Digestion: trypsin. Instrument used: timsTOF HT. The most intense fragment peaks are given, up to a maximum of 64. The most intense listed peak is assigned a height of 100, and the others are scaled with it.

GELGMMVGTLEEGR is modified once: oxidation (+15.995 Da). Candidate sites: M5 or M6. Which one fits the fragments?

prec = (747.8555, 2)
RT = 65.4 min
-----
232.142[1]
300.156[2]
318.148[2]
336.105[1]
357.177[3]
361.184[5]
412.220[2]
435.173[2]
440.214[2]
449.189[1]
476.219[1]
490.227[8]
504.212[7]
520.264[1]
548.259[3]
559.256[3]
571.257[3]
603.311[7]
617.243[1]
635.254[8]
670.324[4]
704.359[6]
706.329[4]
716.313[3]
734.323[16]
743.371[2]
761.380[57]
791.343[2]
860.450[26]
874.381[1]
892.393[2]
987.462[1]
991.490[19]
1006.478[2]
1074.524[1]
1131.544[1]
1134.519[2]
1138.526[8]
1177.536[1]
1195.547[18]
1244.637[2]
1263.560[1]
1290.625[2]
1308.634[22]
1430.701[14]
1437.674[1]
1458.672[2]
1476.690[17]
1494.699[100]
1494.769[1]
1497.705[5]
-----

Fits M5, not M6: b5 at 504.212 and y9 at 991.490. The site turns out to be M5: GELGM[Oxidation]MVGTLEEGR.

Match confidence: 0.99
Peaks accounted for: 232.142: y2 | 361.184: y3 | 490.227: y4 | 603.311: y5 | 704.359: y6 | 761.380: y7 | 860.450: y8 | 991.490: y9 | 1138.526: y10 | 1195.547: y11 | 1308.634: y12 | 1437.674: y13 | 300.156: b3 | 357.177: b4 | 504.212: b5 | 635.254: b6 | 734.323: b7 | 791.343: b8 | 892.393: b9 | 1134.519: b11 | 1263.560: b12 | 743.371: y7-H2O | 1074.524: y10-CH4SO | 1131.544: y11-CH4SO | 1177.536: y11-H2O | 1244.637: y12-CH4SO | 1290.625: y12-H2O | 440.214: b5-CH4SO | 571.257: b6-CH4SO | 617.243: b6-H2O | 670.324: b7-CH4SO | 716.313: b7-H2O | 874.381: b9-H2O | 987.462: b10-H2O | 476.219: a5 | 706.329: a7 | 1494.699: precursor | 318.148: internal LGM[Oxidation] | 336.105: internal GM[Oxidation]M | 435.173: internal GM[Oxidation]MV | 449.189: internal LGM[Oxidation]M